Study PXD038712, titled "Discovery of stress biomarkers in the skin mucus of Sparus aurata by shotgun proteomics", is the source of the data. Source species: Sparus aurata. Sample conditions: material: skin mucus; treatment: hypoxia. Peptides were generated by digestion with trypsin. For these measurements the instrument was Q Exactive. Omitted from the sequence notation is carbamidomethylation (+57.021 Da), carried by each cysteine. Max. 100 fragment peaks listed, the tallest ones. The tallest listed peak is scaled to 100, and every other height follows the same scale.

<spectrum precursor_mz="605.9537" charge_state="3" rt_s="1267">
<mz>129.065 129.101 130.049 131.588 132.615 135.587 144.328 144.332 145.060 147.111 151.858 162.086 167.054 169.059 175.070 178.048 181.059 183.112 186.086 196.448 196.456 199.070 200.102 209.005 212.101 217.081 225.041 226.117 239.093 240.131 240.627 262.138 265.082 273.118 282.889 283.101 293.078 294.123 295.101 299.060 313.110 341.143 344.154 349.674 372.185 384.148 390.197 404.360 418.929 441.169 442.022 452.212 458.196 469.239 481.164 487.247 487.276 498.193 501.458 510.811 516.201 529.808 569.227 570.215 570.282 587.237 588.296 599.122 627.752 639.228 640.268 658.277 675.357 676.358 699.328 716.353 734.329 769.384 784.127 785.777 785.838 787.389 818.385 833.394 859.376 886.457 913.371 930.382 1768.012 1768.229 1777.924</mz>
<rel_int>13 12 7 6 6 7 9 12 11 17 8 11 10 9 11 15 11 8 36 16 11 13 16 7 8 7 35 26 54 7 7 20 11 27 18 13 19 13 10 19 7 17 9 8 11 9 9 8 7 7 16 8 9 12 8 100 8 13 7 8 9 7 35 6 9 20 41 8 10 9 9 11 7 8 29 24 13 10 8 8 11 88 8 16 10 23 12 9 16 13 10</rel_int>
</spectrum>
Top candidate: ESGQNAASGQVAQTPQDK (prob. 0.99)
Elemental formula: C72H118N24O31 | Monoisotopic mass: 1814.8395 Da | Taxon: Sparus aurata
Marked peaks: 129.101 (y1-H2O), 145.060 (int SG), 147.111 (y1), 186.086 (int GQ), 199.070 (b2-H2O), 200.102 (int AQ), 217.081 (b2), 226.117 (int PQ), 262.138 (y2), 273.118 (int SGQ), 341.143 (int PQD), 344.154 (int NAAS), 349.674 (y6-H2O^2), 372.185 (y3-H2O), 384.148 (b4-H2O), 390.197 (y3), 469.239 (y4-H2O), 487.247 (y4), 498.193 (b5-H2O), 516.201 (b5), 569.227 (b6-H2O), 570.215 (b6-NH3), 570.282 (y5-H2O), 587.237 (b6), 588.296 (y5), 640.268 (b7-H2O), 658.277 (b7), 699.328 (y6-NH3), 716.353 (y6), 769.384 (y7-H2O), 787.389 (y7), 886.457 (y8), 930.382 (b10)